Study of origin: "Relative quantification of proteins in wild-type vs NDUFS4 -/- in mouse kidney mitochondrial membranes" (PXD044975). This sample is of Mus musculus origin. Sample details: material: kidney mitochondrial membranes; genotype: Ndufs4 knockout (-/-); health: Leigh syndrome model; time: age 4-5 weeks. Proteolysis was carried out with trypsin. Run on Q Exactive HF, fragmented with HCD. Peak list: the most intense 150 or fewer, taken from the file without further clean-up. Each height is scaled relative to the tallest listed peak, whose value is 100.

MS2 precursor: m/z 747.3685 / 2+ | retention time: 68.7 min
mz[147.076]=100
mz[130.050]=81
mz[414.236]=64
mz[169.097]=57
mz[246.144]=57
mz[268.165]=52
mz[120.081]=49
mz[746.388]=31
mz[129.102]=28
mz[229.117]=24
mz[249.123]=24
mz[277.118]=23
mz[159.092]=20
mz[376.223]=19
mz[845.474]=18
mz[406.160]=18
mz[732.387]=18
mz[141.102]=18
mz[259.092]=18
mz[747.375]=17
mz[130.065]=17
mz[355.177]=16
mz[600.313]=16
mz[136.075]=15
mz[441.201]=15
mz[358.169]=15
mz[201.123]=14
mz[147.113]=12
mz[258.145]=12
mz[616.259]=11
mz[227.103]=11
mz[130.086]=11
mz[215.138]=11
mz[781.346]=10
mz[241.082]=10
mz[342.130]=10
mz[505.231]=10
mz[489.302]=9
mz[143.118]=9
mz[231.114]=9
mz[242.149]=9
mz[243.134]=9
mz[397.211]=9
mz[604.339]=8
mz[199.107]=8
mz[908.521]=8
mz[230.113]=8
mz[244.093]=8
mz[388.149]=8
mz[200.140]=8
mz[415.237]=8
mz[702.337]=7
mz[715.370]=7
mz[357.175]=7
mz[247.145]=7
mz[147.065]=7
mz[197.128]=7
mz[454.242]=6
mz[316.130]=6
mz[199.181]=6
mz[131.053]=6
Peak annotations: 120.08 (imm. F); 130.05 (y1-NH3); 131.05 (y1-NH3 iso1); 141.10 (int. PA-CO); 147.08 (y1); 159.09 (imm. W); 169.10 (int. PA); 229.12 (y2-NH3); 241.08 (int. EE-H2O); 246.14 (y2); 247.15 (int. FV); 249.12 (a2); 259.09 (int. EE); 268.17 (int. PAV); 277.12 (b2); 355.18 (int. WPA); 388.15 (int. EEF-H2O); 397.21 (y4-NH3); 406.16 (int. EEF); 414.24 (y4); 415.24 (y4 iso1); 454.24 (int. WPAV); 505.23 (b4); 600.31 (y5); 616.26 (b5-H2O); 747.38 (precursor 2+); 781.35 (b6)
Peptide call: EFVEEFIWPAVQ
How sure: 95%
Theoretical neutral mass: 1492.7238 Da | Precursor mass error: -0.9 ppm | Share of listed intensity explained: 65% | Protein's organism: Mus musculus | Peptide ends: one end was not made by the enzyme | Order not shown by the fragments: E1-F2, V3-E4, E5-F6, P9-A10